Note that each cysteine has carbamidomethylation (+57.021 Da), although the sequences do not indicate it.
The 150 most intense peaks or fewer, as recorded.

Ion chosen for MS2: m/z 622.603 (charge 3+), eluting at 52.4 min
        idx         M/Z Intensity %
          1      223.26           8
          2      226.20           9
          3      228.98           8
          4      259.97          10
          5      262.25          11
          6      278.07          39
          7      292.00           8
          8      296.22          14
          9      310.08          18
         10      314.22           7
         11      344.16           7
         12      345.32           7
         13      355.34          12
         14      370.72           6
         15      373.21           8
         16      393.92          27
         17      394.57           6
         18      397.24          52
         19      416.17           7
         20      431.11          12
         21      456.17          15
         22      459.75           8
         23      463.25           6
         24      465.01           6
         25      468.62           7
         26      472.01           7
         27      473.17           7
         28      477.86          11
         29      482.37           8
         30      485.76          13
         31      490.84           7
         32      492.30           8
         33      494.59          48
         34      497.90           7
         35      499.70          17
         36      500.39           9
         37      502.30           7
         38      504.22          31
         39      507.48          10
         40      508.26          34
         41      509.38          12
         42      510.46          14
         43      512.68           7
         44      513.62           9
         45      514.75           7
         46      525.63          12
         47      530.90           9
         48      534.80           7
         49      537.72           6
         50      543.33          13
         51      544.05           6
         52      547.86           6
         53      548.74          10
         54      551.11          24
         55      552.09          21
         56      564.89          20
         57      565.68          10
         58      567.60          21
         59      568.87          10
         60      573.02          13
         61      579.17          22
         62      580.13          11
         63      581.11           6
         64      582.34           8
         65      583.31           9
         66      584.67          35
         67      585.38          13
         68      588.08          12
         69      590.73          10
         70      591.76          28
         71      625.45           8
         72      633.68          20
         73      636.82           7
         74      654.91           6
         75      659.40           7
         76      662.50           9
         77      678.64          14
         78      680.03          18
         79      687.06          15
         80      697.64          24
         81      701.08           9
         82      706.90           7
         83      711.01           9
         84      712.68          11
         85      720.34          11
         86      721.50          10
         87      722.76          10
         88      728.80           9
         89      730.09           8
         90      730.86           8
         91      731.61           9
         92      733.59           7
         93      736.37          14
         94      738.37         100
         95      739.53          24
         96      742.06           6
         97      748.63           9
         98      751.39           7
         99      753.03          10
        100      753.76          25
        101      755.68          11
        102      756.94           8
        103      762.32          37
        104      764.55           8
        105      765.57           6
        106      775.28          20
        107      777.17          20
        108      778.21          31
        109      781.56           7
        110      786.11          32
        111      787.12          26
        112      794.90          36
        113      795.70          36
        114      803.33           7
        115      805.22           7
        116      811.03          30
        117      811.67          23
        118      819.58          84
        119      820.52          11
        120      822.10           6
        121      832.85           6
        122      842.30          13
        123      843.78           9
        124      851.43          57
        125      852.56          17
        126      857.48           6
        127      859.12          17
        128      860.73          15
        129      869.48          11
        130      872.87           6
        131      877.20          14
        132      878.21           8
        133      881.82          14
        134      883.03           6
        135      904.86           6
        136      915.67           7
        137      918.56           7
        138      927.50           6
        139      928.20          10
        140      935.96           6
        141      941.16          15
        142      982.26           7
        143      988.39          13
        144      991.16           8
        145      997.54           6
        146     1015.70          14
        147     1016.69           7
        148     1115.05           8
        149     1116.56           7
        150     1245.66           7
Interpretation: NNDEKYNHIDESEMK
Probability correct: 99%
Other candidates: none
Modifications: none
Chemical formula: C76H116N22O31S
Theoretical neutral mass: 1864.7898 Da
Matched intensity: 32%
Bonds covered: 10 of 14
Protein: Heat shock protein 105 kDa (HSPH1, Q0IIM3)
Precursor neutral mass: 1864.787 Da
Residues whose order the peaks leave open: K5-N7, D10-E11, S12-E13
Labelled peaks: 738.37 (y6) | 819.58 (y13++) | 851.43 (y7) | 494.59 (y8++ or y4) | 278.07 (y2) | 762.32 (y12++) | 794.90 (b13++) | 584.67 (y14+++) | 508.26 (b8++) | 786.11 (b13-H2O++) | 739.53 (y6 13C) | 697.64 (y11++) | 564.89 (b9++) | 852.56 (y7 13C) | 687.06 (b11++) | 860.73 (b14++) | 456.17 (b4-NH3) | 988.39 (y8) | 720.34 (y6-H2O) | 583.31 (b5-H2O) | 473.17 (b4) | 344.16 (b3)

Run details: The sample was sourced from Bos taurus. Experimental condition: material: brain cortex; health: healthy; treatment: adult (7-12 years). Protein digestion was performed with trypsin. Recorded with CID fragmentation (instrument: LTQ Orbitrap). Fragment tolerance: 0.5 m/z.